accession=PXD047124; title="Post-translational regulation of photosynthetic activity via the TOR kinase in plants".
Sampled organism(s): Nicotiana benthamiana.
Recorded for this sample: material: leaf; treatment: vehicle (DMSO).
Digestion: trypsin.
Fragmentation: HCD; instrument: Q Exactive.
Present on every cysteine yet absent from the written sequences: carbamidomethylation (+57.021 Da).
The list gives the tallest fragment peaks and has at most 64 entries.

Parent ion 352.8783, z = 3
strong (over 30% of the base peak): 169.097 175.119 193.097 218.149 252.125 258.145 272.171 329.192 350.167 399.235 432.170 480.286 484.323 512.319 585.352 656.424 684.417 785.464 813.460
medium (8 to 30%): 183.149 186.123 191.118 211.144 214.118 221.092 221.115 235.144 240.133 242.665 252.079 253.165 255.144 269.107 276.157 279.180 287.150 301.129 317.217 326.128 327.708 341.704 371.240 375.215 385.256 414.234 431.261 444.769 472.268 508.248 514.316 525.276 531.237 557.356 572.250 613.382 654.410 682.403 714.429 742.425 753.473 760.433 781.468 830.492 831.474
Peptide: PAFRPLVEK
Estimated probability: 99%
PTMs: none
Theoretical neutral mass: 1055.6128 Da
Explained intensity: 25%
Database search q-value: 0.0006
Neutral mass: 1055.613 Da
Annotation:
276.16: y2+
585.35: y5+
371.24: y6++
444.77: y7++
480.29: y8++
169.10: b2+
472.27: b4+
682.40: b6+
341.70: b6++
781.47: b7+
258.15: y2-H2O+
654.41: a6+
753.47: a7+
375.22: int AFR
514.32: int FRPL